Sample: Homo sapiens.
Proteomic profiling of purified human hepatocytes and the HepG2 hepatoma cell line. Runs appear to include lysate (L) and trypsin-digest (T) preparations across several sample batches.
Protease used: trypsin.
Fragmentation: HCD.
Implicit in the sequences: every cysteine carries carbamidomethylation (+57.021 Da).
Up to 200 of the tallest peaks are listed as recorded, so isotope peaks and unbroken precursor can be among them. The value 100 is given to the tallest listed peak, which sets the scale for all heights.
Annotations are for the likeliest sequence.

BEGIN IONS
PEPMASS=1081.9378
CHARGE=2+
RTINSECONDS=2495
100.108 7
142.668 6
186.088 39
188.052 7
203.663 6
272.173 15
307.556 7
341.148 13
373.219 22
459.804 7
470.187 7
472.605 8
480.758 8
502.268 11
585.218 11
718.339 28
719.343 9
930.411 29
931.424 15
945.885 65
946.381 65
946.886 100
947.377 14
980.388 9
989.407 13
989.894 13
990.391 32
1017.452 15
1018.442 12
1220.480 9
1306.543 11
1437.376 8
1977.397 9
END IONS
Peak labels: 272.173 (y2), 373.219 (y3), 502.268 (y4), 718.339 (y6), 930.411 (y8), 1017.452 (y9), 1306.543 (y12), 945.885 (y18²⁺), 989.407 (y19²⁺), 186.088 (b2), 980.388 (y19-H2O²⁺), 341.148 (int PAGD), 470.187 (int PAGDE), 585.218 (int PAGDED), 719.343 (y6 13C), 946.381 (y18²⁺ 13C), 946.886 (y18²⁺ 13C2)
Best hit: NASPAGDEDSSDSPDSEETPR
Match confidence: 90%
PTMs: none | Formula: C83H127N25O43 | Theoretical neutral mass: 2161.8520 Da | Precursor mass error: +4.2 ppm | Intensity explained: 73% | Observed mass: 2161.861 Da